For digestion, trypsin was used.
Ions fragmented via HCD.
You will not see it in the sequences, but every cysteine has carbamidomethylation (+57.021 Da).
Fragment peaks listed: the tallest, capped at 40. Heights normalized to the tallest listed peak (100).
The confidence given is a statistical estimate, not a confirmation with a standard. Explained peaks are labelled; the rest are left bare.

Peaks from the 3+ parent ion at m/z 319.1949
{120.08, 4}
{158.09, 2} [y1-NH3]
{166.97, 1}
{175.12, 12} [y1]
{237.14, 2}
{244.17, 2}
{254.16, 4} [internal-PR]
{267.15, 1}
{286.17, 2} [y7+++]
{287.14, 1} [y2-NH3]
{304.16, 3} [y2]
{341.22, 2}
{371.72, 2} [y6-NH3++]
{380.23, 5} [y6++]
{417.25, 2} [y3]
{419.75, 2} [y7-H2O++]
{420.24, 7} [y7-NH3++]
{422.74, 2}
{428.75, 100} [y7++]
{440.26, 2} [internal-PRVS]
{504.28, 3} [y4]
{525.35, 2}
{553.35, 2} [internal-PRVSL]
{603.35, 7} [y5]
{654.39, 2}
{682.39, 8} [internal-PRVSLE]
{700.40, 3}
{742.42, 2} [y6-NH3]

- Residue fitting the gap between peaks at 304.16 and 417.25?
  The spacing comes out at 113.09. That corresponds to leucine or isoleucine (L/I), residue mass 113.08.

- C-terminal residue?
  R = arginine.

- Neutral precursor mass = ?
  Neutral mass = 3 × (m/z − 1.00728) = 954.563 Da.

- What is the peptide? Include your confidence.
  1) VPRVSLER - 0.99